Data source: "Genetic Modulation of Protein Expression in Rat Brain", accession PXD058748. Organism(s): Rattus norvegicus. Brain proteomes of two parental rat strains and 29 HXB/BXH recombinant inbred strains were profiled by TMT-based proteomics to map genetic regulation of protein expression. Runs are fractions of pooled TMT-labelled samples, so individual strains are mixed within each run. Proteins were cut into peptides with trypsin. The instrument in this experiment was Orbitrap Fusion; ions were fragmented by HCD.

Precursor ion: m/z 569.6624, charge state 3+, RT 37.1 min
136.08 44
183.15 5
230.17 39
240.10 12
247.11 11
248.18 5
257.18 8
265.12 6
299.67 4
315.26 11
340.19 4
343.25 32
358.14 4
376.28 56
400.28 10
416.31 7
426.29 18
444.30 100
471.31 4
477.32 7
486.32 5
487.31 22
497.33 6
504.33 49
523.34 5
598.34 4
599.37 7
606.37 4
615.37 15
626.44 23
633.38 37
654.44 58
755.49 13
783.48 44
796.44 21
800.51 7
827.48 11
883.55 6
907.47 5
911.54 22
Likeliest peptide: (tmt)-LTPLEQYEQK(tmt) - 0.99
Modifications: a TMT 6/10/11-plex tag on the N-terminus and a TMT 6/10/11-plex tag on K10
Precursor error: -0.2 ppm
Bonds covered: 8 of 9
Taxon: Rattus norvegicus
Peak labels:
376.28	y1
504.33	y2
633.38	y3
796.44	y4
343.25	b1
444.30	b2
654.44	b4
783.48	b5
911.54	b6
486.32	y2-18
487.31	y2-17
615.37	y3-18
907.47	y5-17
426.29	b2-18
523.34	b3-18
315.26	a1
416.31	a2
626.44	a4
755.49	a5
883.55	a6
340.19	internal PLE
136.08	Y immonium
230.17	tag ion